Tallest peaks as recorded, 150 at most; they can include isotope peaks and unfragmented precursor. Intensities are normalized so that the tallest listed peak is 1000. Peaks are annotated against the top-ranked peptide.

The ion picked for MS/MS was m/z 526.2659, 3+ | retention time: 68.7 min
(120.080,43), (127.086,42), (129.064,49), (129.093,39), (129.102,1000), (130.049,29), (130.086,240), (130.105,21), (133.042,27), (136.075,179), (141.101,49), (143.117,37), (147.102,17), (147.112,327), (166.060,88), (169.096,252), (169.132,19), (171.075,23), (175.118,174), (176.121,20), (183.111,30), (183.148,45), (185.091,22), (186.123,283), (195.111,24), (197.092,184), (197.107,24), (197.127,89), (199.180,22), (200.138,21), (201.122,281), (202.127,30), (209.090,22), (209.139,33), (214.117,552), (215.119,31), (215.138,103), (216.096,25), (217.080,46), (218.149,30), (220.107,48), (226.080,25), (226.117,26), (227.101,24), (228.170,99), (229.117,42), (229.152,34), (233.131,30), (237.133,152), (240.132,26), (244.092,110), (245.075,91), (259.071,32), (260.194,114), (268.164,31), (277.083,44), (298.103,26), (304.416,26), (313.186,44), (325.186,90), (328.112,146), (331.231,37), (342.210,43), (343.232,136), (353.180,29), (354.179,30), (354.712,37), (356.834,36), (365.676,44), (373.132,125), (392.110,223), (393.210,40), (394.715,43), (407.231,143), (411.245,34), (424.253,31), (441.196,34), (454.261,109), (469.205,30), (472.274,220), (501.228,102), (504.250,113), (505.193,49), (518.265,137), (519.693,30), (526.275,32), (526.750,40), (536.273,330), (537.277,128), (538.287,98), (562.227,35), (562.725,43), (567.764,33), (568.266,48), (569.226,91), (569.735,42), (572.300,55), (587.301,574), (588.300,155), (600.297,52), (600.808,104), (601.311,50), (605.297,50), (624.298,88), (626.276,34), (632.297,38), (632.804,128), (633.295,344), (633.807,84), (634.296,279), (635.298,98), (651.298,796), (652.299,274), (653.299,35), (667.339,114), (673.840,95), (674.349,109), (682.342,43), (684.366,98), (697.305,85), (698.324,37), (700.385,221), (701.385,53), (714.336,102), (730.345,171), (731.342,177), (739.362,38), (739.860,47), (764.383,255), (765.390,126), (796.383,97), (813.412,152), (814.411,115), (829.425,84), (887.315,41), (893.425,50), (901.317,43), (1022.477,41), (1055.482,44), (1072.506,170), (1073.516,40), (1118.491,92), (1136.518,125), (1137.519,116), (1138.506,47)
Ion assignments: 147.112: y1 | 260.194: y2 | 407.231: y3 | 536.273: y4 | 651.298: y5 | 764.383: y6 | 893.425: y7 | 1022.477: y8 | 1136.518: y9 | 632.804: y10^2 | 682.342: y11^2 | 739.362: y12^2 | 214.117: b2 | 313.186: b3 | 684.366: b6 | 813.412: b7 | 129.102: y1-H2O | 130.086: y1-NH3 | 343.232: y3-CH4SO | 472.274: y4-CH4SO | 518.265: y4-H2O | 587.301: y5-CH4SO | 633.295: y5-H2O | 700.385: y6-CH4SO | 829.425: y7-CH4SO | 1072.506: y9-CH4SO | 1118.491: y9-H2O | 600.808: y10-CH4SO^2 | 624.298: y10-NH3^2 | 197.092: b2-NH3 | 424.253: b4-NH3 | 667.339: b6-NH3 | 796.383: b7-NH3 | 186.123: a2 | 201.122: int ID-CO | 216.096: int NE-CO | 217.080: int DE-CO | 226.080: int NE-H2O | 228.170: int VK | 229.117: int ID | 244.092: int NE | 245.075: int DE | 277.083: int EM(ox) | 342.210: int NVK | 373.132: int NEE | 392.110: int DEM(ox) | 501.228: int KNEE | 505.193: int IDEM(ox) | 130.105: y1-H2O 13C | 202.127: int ID-CO 13C | 215.119: b2 13C | 537.277: y4 13C | 588.300: y5-CH4SO 13C | 601.311: y10-CH4SO^2 13C | 634.296: y5-H2O 13C | 635.298: y5-H2O 13C2 | 652.299: y5 13C | 653.299: y5 13C2 | 701.385: y6-CH4SO 13C | 739.860: y12^2 13C | 765.390: y6 13C | 814.411: b7 13C | 1073.516: y9-CH4SO 13C | 1137.519: y9 13C
Best match: VNVKNEEIDEM(ox)IK [secure]
Mods: oxidation on M11
Chemical formula: C66H113N17O25S
Precursor error: -3.5 ppm
Backbone bonds with an ion: 12 of 12
Neutral mass: 1575.776 Da
Order not fixed by the main ion series: none

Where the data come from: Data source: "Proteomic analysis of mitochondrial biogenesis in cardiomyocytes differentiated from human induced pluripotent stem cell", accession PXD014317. The study's record names Homo sapiens and Mus musculus. The sample: material: iPSC-derived cardiomyocytes; time: day 115 of differentiation; extract: mitochondria-enriched protein extract. Digestion: trypsin. MS instrument: Q Exactive.